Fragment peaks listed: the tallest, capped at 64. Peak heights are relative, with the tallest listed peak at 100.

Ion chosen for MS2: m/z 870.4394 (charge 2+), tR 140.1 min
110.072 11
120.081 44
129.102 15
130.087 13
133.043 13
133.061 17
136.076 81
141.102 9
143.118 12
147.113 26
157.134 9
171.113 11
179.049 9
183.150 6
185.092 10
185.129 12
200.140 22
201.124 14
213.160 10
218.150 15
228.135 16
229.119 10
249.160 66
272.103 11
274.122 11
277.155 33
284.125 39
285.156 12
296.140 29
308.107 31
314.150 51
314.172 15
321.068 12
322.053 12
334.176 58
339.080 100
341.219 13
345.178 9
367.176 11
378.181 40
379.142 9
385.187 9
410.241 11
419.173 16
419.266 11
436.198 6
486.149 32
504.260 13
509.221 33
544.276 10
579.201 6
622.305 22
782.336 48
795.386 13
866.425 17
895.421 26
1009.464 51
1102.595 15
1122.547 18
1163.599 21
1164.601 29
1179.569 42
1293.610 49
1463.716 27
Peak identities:
136.076 → imm. Y
249.160 → a2
334.176 → b3
1009.464 → y8
1293.610 → y11
782.336 → y6
1179.569 → y10
378.181 → y3
509.221 → y4
277.155 → b2
1463.716 → y13
895.421 → y7
147.113 → y1
622.305 → y5
200.140 → y2-H2O
1122.547 → y9
228.135 → int. LN
129.102 → y1-H2O
218.150 → y2
201.124 → y2-NH3
133.043 → imm. C(cam)
341.219 → int. LNL
130.087 → y1-NH3
285.156 → int. GLN
143.118 → int. LG-CO
171.113 → int. LG
274.122 → int. LC[Carbamidomethyl]
544.276 → b5-NH3
Top hit: YLGLNGLNLC[Carbamidomethyl]LMC[Carbamidomethyl]AK
Posterior probability: 99%
Elemental formula: C75H126N20O21S3; Calculated mass: 1738.8569 Da; Precursor mass error: +4.2 ppm; Explained intensity: 54%; Bond coverage: 13 of 14; Observed mass: 1738.864 Da; Order not shown by the fragments: Y1-L2

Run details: Material from Homo sapiens was analysed. Recorded for this sample: material: stimulated saliva; extract: LysC and trypsin digest; method: nano-LC C18 reversed phase, Q Exactive HF, top12 DDA HCD. Fragmentation by HCD.